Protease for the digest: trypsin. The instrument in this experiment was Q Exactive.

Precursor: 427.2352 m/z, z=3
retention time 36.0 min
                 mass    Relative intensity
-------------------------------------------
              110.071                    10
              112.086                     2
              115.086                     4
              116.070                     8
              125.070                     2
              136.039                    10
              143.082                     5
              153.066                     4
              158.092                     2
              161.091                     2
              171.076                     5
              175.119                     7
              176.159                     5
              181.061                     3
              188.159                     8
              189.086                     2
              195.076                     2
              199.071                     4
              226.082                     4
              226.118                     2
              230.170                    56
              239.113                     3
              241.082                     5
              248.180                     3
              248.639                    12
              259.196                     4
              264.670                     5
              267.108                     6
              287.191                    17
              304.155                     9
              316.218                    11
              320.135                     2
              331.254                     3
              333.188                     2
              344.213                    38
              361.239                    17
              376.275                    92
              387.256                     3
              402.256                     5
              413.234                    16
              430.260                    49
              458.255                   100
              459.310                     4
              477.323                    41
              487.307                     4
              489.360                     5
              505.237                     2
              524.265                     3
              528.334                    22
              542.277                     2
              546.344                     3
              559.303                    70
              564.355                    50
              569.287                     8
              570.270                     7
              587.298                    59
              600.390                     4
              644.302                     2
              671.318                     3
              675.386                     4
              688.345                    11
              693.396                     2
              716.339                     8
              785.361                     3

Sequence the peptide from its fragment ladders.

For precursor m/z 427.2352 and charge 3+: neutral mass 1278.684 Da.

y ladder, starting at 19.018 for water plus a proton, read from the C-terminus:
y1 376.275: +357.257 = K(+229.16)
y2 477.323: +101.048 = T
y3 564.355: +87.032 = S
y4 693.396: +129.041 = E
Intact peptide (MH+) less the final y ion: 586.30 = residues left unassigned

Starting from a proton (1.007), the b series reads from the N-terminus:
b1 287.191: +286.184 = G with the terminal +229.16
b2 344.213: +57.022 = G
b3 458.255: +114.042 = N
b4 587.298: +129.043 = E
b5 716.339: +129.041 = E
Delta mass, final b ion to full peptide (MH+ minus water): 545.34 = residues left unassigned

[TMT6plex]-GGNEESTK[TMT6plex], calculated mass 1278.682 Da, is the peptide that was matched.

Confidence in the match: 99%
What each peak is:
376.275	y1
477.323	y2
564.355	y3
693.396	y4
287.191	b1
344.213	b2
458.255	b3
587.298	b4
716.339	b5
459.310	y2-H2O
546.344	y3-H2O
675.386	y4-H2O
569.287	b4-H2O
570.270	b4-NH3
785.361	b6-H2O
259.196	a1
316.218	a2
430.260	a3
559.303	a4
688.345	a5
161.091	int(ST-CO)
171.076	int(ST-H2O)
189.086	int(ST)
230.170	tag ion